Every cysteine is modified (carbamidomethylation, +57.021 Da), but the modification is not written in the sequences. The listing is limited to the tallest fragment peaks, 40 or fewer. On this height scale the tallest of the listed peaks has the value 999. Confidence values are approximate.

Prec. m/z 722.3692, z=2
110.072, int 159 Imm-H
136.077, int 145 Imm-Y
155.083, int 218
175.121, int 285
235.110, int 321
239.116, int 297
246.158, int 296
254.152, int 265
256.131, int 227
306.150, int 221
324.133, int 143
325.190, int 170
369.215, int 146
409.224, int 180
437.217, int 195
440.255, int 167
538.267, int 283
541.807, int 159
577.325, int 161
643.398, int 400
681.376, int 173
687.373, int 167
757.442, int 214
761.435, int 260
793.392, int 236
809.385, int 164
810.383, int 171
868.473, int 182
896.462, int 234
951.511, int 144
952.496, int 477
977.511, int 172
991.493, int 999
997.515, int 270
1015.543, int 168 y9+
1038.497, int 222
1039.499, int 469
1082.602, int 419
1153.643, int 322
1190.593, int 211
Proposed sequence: DALEYAIVNHNGK, uncertain, 60% / PGVAQPEDTVQFR, outside chance, 20%

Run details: Protein digestion was performed with trypsin. These are HCD spectra acquired on Orbitrap Fusion Lumos.